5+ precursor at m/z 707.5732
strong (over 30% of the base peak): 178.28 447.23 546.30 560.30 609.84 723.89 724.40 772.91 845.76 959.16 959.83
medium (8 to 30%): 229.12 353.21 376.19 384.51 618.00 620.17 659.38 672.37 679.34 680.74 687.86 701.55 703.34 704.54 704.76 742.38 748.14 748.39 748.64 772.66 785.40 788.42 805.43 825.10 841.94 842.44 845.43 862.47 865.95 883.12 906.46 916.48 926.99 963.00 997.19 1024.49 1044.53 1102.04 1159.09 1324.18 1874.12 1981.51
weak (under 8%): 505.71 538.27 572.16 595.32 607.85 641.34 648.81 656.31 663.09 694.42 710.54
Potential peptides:
- RIAHNIVSNNVLDYLELSEEHSLVEIVANSR (prob. 99%)
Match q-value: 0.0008
From protein: Ktr system potassium uptake protein C (ktrC, P39760)
Position in protein: 127-157
Protein's organism: Bacillus subtilis
Neutral mass: 3532.830 Da
Order not shown by the fragments: R1-I6, V7-N10, S18-S22, N29-R31
Ions assigned:
internal-LD	229.12
b_6 2+	353.21
y_3	376.19
y_4	447.23
y_5	546.30
b_10 2+	560.30
b_11 2+	609.84
b_16 3+	618.00
y_6	659.38
b_13 2+	723.89
b_13 2+ M+1	724.40
y_14 2+	785.40
y_7	788.42
b_14 2+	805.43
y_15 2+	841.94
y_15 2+ M+1	842.44
b_22 3+	845.43
b_22 3+ M+1	845.76
b_23 3+	883.12
y_16 2+	906.46
b_25 3+	959.16
y_17 2+	963.00
y_18 2+	1044.53
y_19 2+	1102.04
b_23 2+	1324.18

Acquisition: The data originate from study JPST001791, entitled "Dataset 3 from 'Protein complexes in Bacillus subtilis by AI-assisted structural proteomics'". Species sampled: Bacillus subtilis subsp. subtilis str. 168. Peptides were generated by digestion with trypsin. Spectrometer: Orbitrap Fusion Lumos.